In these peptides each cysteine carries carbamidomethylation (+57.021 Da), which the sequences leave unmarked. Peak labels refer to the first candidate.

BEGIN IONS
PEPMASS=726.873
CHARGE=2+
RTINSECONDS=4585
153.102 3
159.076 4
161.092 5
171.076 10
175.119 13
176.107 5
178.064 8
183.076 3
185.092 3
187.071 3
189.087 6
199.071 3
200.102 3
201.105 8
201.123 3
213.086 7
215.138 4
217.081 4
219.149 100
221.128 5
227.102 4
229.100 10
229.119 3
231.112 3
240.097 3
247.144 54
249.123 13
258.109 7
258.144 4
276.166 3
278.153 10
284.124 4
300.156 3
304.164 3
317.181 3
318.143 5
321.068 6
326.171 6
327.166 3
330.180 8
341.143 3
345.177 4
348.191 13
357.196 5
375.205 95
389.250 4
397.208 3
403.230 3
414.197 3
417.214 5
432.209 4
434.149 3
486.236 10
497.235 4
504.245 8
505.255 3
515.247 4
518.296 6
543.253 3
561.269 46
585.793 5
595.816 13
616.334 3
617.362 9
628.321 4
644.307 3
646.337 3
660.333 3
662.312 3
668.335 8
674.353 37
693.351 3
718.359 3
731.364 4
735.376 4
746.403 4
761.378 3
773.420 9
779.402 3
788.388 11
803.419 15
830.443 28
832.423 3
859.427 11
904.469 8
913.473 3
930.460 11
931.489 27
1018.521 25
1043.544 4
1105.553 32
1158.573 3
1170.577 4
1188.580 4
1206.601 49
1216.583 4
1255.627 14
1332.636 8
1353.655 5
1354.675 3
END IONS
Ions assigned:
278.153 y2 +MK
375.205 y3 +P
504.245 y4 +E
561.269 y5 +G
674.353 y6 +I
773.420 y7 +V
830.443 y8 +G
931.489 y9 +T
1018.521 y10 +S
1105.553 y11 +S
1206.601 y12 +T
247.144 b2 +VF
348.191 b3 +T
357.196 y3-H2O
486.236 y4-H2O
543.253 y5-H2O
913.473 y9-H2O
1188.580 y12-H2O
668.335 y13-H2O²⁺
330.180 b3-H2O
417.214 b4-H2O
662.312 b7-H2O
761.378 b8-H2O
219.149 a2
718.359 precursor-NH3²⁺
159.076 internal TG
161.092 internal TS-CO
171.076 internal TS-H2O
187.071 internal GE
189.087 internal TS
201.105 internal PM-CO
221.128 internal FT-CO
227.102 internal EP
229.100 internal PM
231.112 internal FT-H2O
249.123 internal FT
258.144 internal TGV
284.124 internal GEP
300.156 internal IGE
345.177 internal STGV
397.208 internal IGEP
Peptide matches:
1. VFTSSTGVIGEPMK, almost certain, 99%
Intensity explained: 69%
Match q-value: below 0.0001
Organism: Ruegeria pomeroyi
Neutral mass: 1451.731 Da
Likely interfering peptide: AQPDLAAGAAADLDR (2+), giving y1 175.119, b2 200.102, y3 403.230, y6 660.333, y7 731.364, y8 788.388, y9 859.427, y10 930.460, y11 1043.544, y12 1158.573, y13 1255.627

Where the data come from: Organisms in this study: Alteromonas macleodii and Ruegeria pomeroyi DSS-3. The peptides result from digestion with trypsin. Analysis was carried out on Orbitrap Fusion.